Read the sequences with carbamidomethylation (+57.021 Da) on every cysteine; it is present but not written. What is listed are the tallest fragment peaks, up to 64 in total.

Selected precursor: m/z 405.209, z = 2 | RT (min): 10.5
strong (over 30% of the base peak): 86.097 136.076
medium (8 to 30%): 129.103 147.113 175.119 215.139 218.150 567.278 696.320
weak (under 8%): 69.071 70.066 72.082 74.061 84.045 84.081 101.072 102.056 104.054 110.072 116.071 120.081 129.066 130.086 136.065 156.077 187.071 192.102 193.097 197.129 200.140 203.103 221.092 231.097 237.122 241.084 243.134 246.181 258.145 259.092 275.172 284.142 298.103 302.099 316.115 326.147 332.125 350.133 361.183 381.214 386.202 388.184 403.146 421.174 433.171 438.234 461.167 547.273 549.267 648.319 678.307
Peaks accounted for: 147.113 y1, 218.150 y2, 381.214 y3, 438.234 y4, 567.278 y5, 284.142 y5++, 696.320 y6, 243.134 b2, 129.103 y1-H2O, 130.086 y1-NH3, 200.140 y2-H2O, 549.267 y5-H2O, 678.307 y6-H2O, 215.139 a2, 187.071 int EG, 193.097 int GY-CO, 221.092 int GY, 231.097 int EE-CO, 241.084 int EE-H2O, 259.092 int EE, 298.103 int EEG-H2O, 316.115 int EEG, 332.125 int EGY-H2O, 350.133 int EGY, 421.174 int EGYA, 84.045 immonium E-H2O, 84.081 immonium K-NH3, 86.097 immonium L/I, 102.056 immonium E, 136.076 immonium Y
Assignment: IEEGYAK
Chance of being right: 90%
Alternatives: none
Elemental formula: C36H56N8O13; Explained intensity: 79%; Bonds covered: 6 of 6; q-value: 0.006

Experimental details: Protease for the digest: trypsin. The method of fragmentation was HCD.